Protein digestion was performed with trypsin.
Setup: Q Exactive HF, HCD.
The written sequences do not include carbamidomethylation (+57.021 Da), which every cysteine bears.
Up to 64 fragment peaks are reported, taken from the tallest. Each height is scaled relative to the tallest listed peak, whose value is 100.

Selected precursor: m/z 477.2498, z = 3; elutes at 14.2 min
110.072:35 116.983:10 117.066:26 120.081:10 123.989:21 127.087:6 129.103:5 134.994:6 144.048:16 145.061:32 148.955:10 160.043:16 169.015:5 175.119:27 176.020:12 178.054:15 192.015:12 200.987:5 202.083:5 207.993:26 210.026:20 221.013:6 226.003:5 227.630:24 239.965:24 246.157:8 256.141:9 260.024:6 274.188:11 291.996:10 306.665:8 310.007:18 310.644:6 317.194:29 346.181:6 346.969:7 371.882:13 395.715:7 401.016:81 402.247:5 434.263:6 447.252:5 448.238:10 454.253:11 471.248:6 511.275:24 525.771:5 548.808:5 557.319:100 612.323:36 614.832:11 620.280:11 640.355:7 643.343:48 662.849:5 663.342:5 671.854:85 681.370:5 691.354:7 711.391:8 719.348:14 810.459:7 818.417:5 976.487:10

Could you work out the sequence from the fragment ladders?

Since the precursor at m/z 477.2498 has charge 3+, its neutral mass is 1428.728 Da.

y-ion ladder, read starting at the C-terminus, from H2O plus a proton (19.018):
y1 175.119: +156.101 = R
y2 246.157: +71.038 = A
y3 317.194: +71.037 = A
y4 454.253: +137.059 = H
y5 511.275: +57.022 = G
y6 612.323: +101.048 = T
y7 711.391: +99.068 = V
y8 810.459: +99.068 = V
Difference between MH+ and the last y ion: 619.28 = a stretch that the mass alone does not identify

b fragments, read from the N-terminus, starting with one proton (1.007):
b2 145.061: +144.054 = tentatively G + S, order unknown
b3 202.083: +57.022 = G
b 620.280: +418.197 = a stretch that the mass alone does not identify
b 719.348: +99.068 = V
b 818.417: +99.069 = V
b 976.487: +158.070 = tentatively A + S, or G + T, order unknown

Together the steps give [144.054]G[418.197]VVTGHAAR, with each open stretch written as its mass.

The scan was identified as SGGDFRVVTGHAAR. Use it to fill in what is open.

Gap 144.054 -> SG (144.053)
Gap 418.197 -> DFR (418.196)
Whole peptide: calculated 1428.722 Da, measured 1428.728.

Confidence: 99%
Ions assigned: H immonium at 110.072; a2 at 117.066; F immonium at 120.081; b2 at 145.061; y1 at 175.119; b3 at 202.083; y4^2 at 227.630; y2 at 246.157; y5^2 at 256.141; y6^2 at 306.665; b6^2 at 310.644; y3 at 317.194; y13^3 at 448.238; y4 at 454.253; precursor-H2O^3 at 471.248; y5 at 511.275; y10-NH3^2 at 548.808; y10^2 at 557.319; y6 at 612.323; y11^2 at 614.832; b6 at 620.280; y12^2 at 643.343; y13-H2O^2 at 662.849; y13-NH3^2 at 663.342; y13^2 at 671.854; a7 at 691.354; y7 at 711.391; b7 at 719.348; y8 at 810.459; b8 at 818.417; b10 at 976.487